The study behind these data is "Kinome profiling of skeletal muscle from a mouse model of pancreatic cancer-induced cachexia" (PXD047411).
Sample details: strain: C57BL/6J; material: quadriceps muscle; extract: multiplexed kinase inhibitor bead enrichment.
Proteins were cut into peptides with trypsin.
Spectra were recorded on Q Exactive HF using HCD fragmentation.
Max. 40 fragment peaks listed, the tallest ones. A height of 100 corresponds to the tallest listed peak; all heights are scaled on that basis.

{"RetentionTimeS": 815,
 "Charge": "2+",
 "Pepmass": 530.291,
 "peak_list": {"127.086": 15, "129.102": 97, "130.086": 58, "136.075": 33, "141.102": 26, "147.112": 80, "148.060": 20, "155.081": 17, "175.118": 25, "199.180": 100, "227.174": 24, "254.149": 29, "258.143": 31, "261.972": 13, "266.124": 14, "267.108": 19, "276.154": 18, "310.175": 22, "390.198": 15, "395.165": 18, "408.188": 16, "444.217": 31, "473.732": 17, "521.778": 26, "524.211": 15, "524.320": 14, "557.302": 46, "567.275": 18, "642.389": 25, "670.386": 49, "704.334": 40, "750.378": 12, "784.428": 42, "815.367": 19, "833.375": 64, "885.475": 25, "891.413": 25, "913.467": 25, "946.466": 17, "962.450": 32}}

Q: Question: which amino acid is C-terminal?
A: Lysine, i.e. K.

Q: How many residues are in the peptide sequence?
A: 9 residues in total.

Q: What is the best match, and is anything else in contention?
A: RASEILNEK
Est. probability: 98%

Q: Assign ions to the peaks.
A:
129.10  y1-H2O
130.09  y1-NH3
147.11  y1
258.14  y2-H2O
276.15  y2
390.20  y3
444.22  b4
521.78  p-NH3 2+
557.30  b5
642.39  a6
670.39  b6
784.43  b7
885.48  a8
913.47  b8
Looks chimeric with: LIEHQEYK/2 at m/z 530.28, with b2 227.17, y2 310.18, y4 567.28, y5 704.33, b6 750.38, y6 833.38, y7 946.47